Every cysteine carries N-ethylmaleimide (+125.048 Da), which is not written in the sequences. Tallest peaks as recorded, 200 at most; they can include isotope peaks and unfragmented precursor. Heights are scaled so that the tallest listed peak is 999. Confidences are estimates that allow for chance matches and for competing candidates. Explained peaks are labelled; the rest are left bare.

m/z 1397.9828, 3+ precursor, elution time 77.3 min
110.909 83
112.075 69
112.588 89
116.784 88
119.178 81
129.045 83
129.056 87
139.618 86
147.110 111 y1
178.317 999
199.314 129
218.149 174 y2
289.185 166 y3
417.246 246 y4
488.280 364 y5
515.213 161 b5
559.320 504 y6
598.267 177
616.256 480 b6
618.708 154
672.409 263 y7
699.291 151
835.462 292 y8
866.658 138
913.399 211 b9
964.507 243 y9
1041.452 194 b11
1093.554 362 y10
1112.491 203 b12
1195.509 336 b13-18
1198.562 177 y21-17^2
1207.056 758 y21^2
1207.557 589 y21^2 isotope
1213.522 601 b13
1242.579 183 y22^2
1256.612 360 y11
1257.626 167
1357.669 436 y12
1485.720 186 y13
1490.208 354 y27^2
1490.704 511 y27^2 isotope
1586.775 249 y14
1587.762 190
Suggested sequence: DAQAETPAEGAATPVVEAAPVDEEEQTQTYEEYLAAQAAK 99%
Modified residues: none; Precursor error: -0.6 ppm; Explained intensity: 76%; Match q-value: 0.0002

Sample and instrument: Species listed for the study: Yarrowia lipolytica and Rhodotorula toruloides. Sample details: strain: IFO0880; material: cells; method: label-free data-dependent acquisition, Orbitrap Fusion Lumos. The digest was prepared with trypsin. Fragmented by HCD.